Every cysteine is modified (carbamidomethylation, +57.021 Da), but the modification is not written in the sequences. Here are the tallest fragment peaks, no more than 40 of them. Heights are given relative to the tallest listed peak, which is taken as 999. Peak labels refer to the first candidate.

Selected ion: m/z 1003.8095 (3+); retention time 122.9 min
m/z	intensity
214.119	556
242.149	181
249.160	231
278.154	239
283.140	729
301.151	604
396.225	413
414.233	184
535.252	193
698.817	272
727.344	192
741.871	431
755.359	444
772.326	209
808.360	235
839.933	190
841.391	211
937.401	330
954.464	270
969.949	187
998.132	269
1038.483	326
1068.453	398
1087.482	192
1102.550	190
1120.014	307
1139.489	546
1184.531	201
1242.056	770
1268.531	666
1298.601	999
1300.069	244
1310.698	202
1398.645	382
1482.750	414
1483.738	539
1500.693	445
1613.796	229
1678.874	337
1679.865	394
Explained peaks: {"278.154": "y2", "535.252": "y4", "808.360": "y6", "937.401": "y7", "1068.453": "y8", "1139.489": "y9", "1268.531": "y10", "698.817": "y11²⁺", "755.359": "y12²⁺", "969.949": "y16²⁺", "1038.483": "y17²⁺", "1120.014": "y18²⁺", "1184.531": "y19²⁺", "1242.056": "y20²⁺", "1298.601": "y21²⁺", "1398.645": "y23²⁺", "214.119": "b2", "301.151": "b3", "414.233": "b4", "1500.693": "b13", "1613.796": "b14", "283.140": "b3-H2O", "396.225": "b4-H2O", "998.132": "precursor-NH3³⁺", "242.149": "internal IQ"}
Call: VNSIIDEYHNISDLKEAMECIQEMK - 99%
PTMs: only the fixed ones | Error: +4.6 ppm | Share of listed intensity explained: 70% | Species: Nematostella vectensis | Precursor neutral mass: 3008.407 Da

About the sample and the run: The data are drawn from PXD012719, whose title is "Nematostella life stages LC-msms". Taxon: Nematostella vectensis. Digest: trypsin. Acquired on Q Exactive with HCD.